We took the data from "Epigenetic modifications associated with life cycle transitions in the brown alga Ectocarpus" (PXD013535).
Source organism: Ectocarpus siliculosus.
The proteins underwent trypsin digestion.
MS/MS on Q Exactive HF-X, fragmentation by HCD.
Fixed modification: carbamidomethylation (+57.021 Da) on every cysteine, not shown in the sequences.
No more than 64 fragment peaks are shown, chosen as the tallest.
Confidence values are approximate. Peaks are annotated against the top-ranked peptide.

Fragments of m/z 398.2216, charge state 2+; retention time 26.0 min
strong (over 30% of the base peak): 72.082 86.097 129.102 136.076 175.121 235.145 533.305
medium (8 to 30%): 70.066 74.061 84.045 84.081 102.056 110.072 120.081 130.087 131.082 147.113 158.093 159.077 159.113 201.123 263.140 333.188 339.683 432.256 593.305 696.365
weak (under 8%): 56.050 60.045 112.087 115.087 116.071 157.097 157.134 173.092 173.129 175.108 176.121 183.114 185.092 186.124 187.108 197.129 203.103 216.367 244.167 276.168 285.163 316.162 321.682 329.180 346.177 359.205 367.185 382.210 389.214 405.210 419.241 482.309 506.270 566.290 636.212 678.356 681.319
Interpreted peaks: imm(V) at 72.082, imm(T) at 74.061, imm(R-NH3) at 112.087, int. VG-CO at 129.102, int. GT-CO at 131.082, imm(Y) at 136.076, int. VG at 157.097, y1-NH3 at 158.093, int. GT at 159.077, int. TV-CO at 173.129, y1 at 175.121, int. TV-H2O at 183.114, int. TV at 201.123, a2 at 235.145, b2 at 263.140, y2 at 276.168, y3-NH3 at 316.162, y3 at 333.188, y6-H2O^2 at 339.683, b3-H2O at 346.177, parent-H2O^2 at 389.214, y4 at 432.256, y5 at 533.305, y6-H2O at 678.356, y6 at 696.365
Candidate: VYTVGTR (almost certain, 99%)
Mass error: -0.0 ppm; Explained intensity: 58%; Cleavages seen: 6 of 6; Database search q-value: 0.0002; Taxon: Ectocarpus siliculosus